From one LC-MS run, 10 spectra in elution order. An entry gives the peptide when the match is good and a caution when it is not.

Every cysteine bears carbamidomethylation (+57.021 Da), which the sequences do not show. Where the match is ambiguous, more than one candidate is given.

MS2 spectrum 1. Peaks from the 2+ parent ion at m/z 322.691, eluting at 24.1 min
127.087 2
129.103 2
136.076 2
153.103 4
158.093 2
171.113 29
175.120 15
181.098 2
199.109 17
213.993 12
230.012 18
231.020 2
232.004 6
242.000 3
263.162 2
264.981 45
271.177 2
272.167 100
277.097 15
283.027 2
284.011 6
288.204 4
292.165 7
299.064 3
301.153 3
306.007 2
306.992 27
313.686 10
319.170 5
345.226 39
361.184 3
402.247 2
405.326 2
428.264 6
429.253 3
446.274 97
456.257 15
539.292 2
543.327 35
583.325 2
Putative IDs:
#1 TPTGLR: firm, 99%
Modifications: none; Backbone bonds with an ion: 5 of 5; Protein's organism: Homo sapiens
Annotated peaks: 175.120 (y1) | 288.204 (y2) | 345.226 (y3) | 446.274 (y4) | 543.327 (y5) | 272.167 (y5++) | 199.109 (b2) | 158.093 (y1-NH3) | 271.177 (y2-NH3) | 428.264 (y4-H2O) | 263.162 (y5-H2O++) | 181.098 (b2-H2O) | 171.113 (a2) | 313.686 (precursor-H2O++)

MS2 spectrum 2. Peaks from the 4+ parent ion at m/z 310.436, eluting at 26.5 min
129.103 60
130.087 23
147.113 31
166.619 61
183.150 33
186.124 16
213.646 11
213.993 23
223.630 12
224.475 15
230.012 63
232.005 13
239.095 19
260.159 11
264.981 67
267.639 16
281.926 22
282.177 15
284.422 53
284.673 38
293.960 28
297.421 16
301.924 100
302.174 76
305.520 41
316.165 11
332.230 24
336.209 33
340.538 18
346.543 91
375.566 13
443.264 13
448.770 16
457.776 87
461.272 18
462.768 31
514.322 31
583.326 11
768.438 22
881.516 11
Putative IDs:
#1 NPISRPLEGKK: firm, 99%
Modifications: none; Backbone bonds with an ion: 7 of 10; Protein's organism: Homo sapiens
Annotated peaks: 147.113 (y1) | 332.230 (y3) | 166.619 (y3++) | 461.272 (y4) | 336.209 (y6++) | 224.475 (y6+++) | 457.776 (y8++) | 305.520 (y8+++) | 514.322 (y9++) | 375.566 (y10+++) | 281.926 (y10++++) | 129.103 (y1-H2O) | 130.087 (y1-NH3) | 443.264 (y4-H2O) | 448.770 (y8-H2O++) | 282.177 (y10++++ M+1)

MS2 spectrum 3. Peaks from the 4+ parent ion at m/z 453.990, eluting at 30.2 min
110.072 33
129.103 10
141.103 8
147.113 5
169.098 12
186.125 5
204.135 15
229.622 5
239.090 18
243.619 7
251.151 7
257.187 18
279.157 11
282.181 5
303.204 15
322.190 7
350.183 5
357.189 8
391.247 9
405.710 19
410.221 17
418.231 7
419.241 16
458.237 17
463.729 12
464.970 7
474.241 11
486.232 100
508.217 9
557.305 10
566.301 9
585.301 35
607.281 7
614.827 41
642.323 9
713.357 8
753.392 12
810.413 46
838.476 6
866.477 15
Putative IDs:
#1 AREEVPALHPASHDVGK: firm, 99%
Modifications: none; Backbone bonds with an ion: 13 of 16; Protein's organism: Homo sapiens
Annotated peaks: 147.113 (y1) | 204.135 (y2) | 303.204 (y3) | 418.231 (y4) | 642.323 (y6) | 713.357 (y7) | 810.413 (y8) | 405.710 (y8++) | 474.241 (y9++) | 566.301 (y11++) | 614.827 (y12++) | 410.221 (y12+++) | 357.189 (b3) | 486.232 (b4) | 243.619 (b4++) | 585.301 (b5) | 753.392 (b7) | 866.477 (b8) | 129.103 (y1-H2O) | 186.125 (y2-H2O) | 458.237 (a4) | 557.305 (a5) | 838.476 (a8) | 141.103 (int(PA-CO)) | 169.098 (int(PA)) | 251.151 (int(LH)) | 282.181 (int(PAL)) | 322.190 (int(ALH)) | 419.241 (int(PALH)) | 508.217 (int(PASHD)) | 607.281 (int(PASHDV)) | 110.072 (imm. H)

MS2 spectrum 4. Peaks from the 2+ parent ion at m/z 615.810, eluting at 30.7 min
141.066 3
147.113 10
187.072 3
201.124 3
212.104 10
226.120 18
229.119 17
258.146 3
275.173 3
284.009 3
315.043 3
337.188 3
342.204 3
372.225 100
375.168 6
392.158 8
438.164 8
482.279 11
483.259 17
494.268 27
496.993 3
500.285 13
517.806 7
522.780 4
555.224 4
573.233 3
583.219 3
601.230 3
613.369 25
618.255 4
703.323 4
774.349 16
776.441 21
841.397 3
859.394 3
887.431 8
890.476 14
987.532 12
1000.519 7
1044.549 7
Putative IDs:
#1 AN[Deamidated]GPNYIQPQK: firm, 99%
Modifications: deamidation on N2; Backbone bonds with an ion: 8 of 10; Protein's organism: Homo sapiens
Annotated peaks: 147.113 (y1) | 275.173 (y2) | 372.225 (y3) | 500.285 (y4) | 613.369 (y5) | 890.476 (y7) | 987.532 (y8) | 494.268 (y8++) | 1044.549 (y9) | 522.780 (y9++) | 187.072 (b2) | 618.255 (b6) | 859.394 (b8) | 258.146 (y2-NH3) | 483.259 (y4-NH3) | 438.164 (b5-NH3) | 601.230 (b6-NH3) | 212.104 (int(PN)) | 226.120 (int(QP)) | 375.168 (int(PNY))

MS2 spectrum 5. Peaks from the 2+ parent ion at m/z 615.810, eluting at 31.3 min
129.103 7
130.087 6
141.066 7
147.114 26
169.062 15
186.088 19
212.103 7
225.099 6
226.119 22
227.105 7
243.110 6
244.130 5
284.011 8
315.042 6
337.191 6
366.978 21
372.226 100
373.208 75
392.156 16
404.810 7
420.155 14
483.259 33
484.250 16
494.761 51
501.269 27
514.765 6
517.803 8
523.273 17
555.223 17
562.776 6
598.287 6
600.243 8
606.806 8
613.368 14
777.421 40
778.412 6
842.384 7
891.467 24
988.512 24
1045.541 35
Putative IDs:
#1 ANGPNYIQPQ[Deamidated]K: tentative, 55%
#2 ANGPNYIQ[Deamidated]PQK: tentative, 40%
These differ only in where the modification sits.
Protein's organism: Homo sapiens
Annotated peaks, assuming the first: 147.114 (y1) | 373.208 (y3) | 501.269 (y4) | 777.421 (y6) | 891.467 (y7) | 988.512 (y8) | 494.761 (y8++) | 1045.541 (y9) | 523.273 (y9++) | 186.088 (b2) | 243.110 (b3) | 129.103 (y1-H2O) | 130.087 (y1-NH3) | 483.259 (y4-H2O) | 514.765 (y9-NH3++) | 169.062 (b2-NH3) | 225.099 (b3-H2O) | 600.243 (b6-NH3) | 606.806 (precursor-H2O++) | 212.103 (int(PN)) | 226.119 (int(QP)) | 227.105 (int(PQ[Deamidated]))

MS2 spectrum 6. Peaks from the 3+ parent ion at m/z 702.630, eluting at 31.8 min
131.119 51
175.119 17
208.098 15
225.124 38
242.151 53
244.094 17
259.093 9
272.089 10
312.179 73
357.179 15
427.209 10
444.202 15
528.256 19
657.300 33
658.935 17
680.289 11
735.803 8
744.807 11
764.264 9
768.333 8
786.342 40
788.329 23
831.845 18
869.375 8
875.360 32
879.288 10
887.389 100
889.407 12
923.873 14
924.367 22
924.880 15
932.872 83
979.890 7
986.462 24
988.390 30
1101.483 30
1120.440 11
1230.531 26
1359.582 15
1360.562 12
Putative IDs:
#1 LQDSSSEEEDVTEETDHR: firm, 99%
Modifications: none; Backbone bonds with an ion: 16 of 17; Protein's organism: Homo sapiens
Annotated peaks: 175.119 (y1) | 312.179 (y2) | 427.209 (y3) | 528.256 (y4) | 657.300 (y5) | 786.342 (y6) | 887.389 (y7) | 444.202 (y7++) | 986.462 (y8) | 1101.483 (y9) | 1230.531 (y10) | 1359.582 (y11) | 680.289 (y11++) | 744.807 (y12++) | 788.329 (y13++) | 831.845 (y14++) | 875.360 (y15++) | 932.872 (y16++) | 242.151 (b2) | 357.179 (b3) | 1120.440 (b10) | 768.333 (y6-H2O) | 869.375 (y7-H2O) | 735.803 (y12-H2O++) | 923.873 (y16-H2O++) | 924.367 (y16-NH3++) | 225.124 (b2-NH3) | 988.390 (b9-NH3) | 244.094 (int(QD)) | 259.093 (int(EE))

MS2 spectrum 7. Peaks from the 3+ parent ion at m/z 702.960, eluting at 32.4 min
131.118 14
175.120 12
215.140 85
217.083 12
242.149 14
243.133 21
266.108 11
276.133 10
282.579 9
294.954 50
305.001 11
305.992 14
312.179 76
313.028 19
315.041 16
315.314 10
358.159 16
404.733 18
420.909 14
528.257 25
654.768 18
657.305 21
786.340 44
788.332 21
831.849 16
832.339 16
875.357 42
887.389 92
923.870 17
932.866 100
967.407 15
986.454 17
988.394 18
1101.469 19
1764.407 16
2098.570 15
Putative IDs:
#1 LQ[Deamidated]DSSSEEEDVTEETDHR: firm, 98%
Modifications: deamidation on Q2; Backbone bonds with an ion: 12 of 17; Protein's organism: Homo sapiens
Annotated peaks: 175.120 (y1) | 312.179 (y2) | 528.257 (y4) | 657.305 (y5) | 786.340 (y6) | 887.389 (y7) | 986.454 (y8) | 1101.469 (y9) | 788.332 (y13++) | 831.849 (y14++) | 875.357 (y15++) | 932.866 (y16++) | 243.133 (b2) | 358.159 (b3) | 923.870 (y16-H2O++) | 988.394 (y17-H2O++) | 215.140 (a2) | 217.083 (int(SE))

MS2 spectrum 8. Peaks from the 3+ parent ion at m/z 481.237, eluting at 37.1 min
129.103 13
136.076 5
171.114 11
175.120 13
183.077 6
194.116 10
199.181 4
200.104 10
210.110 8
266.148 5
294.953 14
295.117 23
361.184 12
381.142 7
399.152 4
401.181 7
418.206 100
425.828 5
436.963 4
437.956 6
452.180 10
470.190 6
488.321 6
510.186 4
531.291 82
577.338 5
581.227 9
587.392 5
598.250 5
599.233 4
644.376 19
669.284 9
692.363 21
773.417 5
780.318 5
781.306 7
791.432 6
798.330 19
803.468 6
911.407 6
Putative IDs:
#1 AQEGPDAEIIGGER: firm, 99%
Modifications: none; Backbone bonds with an ion: 8 of 13; Protein's organism: Homo sapiens
Annotated peaks: 175.120 (y1) | 361.184 (y3) | 418.206 (y4) | 531.291 (y5) | 266.148 (y5++) | 644.376 (y6) | 773.417 (y7) | 200.104 (b2) | 598.250 (b6) | 669.284 (b7) | 798.330 (b8) | 911.407 (b9) | 401.181 (y4-NH3) | 183.077 (b2-NH3) | 581.227 (b6-NH3) | 780.318 (b8-H2O) | 781.306 (b8-NH3) | 171.114 (int(IG)) | 399.152 (int(EGPD))

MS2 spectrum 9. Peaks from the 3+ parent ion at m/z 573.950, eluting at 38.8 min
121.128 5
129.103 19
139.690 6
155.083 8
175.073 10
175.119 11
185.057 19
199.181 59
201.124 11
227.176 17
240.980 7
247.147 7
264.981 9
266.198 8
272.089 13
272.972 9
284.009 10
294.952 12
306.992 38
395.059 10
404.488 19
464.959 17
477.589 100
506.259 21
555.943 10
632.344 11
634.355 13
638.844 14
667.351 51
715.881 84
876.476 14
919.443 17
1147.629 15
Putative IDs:
#1 N[Deamidated]SSPGEASLLEKETTR: good, 90%
Modifications: deamidation on N1; Backbone bonds with an ion: 8 of 15; Protein's organism: Homo sapiens
Annotated peaks: 175.119 (y1) | 506.259 (y4) | 634.355 (y5) | 876.476 (y7) | 1147.629 (y10) | 638.844 (y11++) | 667.351 (y12++) | 715.881 (y13++) | 477.589 (y13+++) | 185.057 (b2-H2O) | 272.089 (b3-H2O) | 175.073 (a2)

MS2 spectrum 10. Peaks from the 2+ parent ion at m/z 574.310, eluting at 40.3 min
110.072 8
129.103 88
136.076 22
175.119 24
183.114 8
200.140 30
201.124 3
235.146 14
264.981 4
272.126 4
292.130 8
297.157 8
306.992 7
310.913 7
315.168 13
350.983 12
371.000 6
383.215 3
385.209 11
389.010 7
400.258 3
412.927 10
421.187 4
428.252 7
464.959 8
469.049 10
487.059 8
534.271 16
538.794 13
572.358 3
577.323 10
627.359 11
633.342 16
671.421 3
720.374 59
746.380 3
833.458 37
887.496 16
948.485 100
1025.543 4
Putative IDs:
#1 AKDLSVLMDR: firm, 99%
Modifications: none; Backbone bonds with an ion: 8 of 9; Protein's organism: Homo sapiens
Annotated peaks: 175.119 (y1) | 421.187 (y3) | 534.271 (y4) | 633.342 (y5) | 720.374 (y6) | 833.458 (y7) | 948.485 (y8) | 538.794 (y9++) | 200.140 (b2) | 315.168 (b3) | 428.252 (b4) | 183.114 (b2-NH3) | 297.157 (b3-H2O) | 400.258 (a4) | 201.124 (int(LS))

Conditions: The sample was obtained from Homo sapiens. Proteolysis was carried out with trypsin. Fragmentation type: HCD.